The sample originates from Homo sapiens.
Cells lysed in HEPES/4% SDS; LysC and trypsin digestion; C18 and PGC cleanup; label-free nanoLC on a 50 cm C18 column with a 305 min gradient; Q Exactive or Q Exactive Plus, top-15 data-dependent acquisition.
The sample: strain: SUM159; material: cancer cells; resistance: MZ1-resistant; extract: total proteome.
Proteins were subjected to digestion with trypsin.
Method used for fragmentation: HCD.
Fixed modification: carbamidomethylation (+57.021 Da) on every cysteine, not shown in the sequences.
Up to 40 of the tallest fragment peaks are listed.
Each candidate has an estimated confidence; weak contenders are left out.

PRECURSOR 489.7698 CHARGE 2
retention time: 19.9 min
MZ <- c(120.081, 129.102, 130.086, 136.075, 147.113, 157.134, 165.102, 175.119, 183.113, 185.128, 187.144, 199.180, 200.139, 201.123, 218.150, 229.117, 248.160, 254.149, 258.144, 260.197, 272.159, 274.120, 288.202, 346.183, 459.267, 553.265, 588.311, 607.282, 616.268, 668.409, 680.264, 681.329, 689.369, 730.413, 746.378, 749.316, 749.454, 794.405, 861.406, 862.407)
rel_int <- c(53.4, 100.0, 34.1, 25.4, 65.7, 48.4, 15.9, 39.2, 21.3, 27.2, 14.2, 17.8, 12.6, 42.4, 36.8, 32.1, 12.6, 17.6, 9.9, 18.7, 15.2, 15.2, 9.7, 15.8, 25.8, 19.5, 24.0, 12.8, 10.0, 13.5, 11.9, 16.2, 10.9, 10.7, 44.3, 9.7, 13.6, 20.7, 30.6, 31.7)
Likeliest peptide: ALLQTM(ox)ASK
Est. probability: 98%
Modifications: oxidation on M6 | Theoretical neutral mass: 977.5216 Da | Precursor error: +3.6 ppm | Backbone bonds with an ion: 4 of 8 | Organism: Homo sapiens | Precursor neutral mass: 977.525 Da | Order not shown by the fragments: A1-L2, T5-S8
Peak assignments: 147.113: y1+; 553.265: y5+; 681.329: y6+; 794.405: y7+; 185.128: b2+; 129.102: y1-H2O+; 130.086: y1-NH3+; 730.413: y7-CH4SO+; 157.134: a2+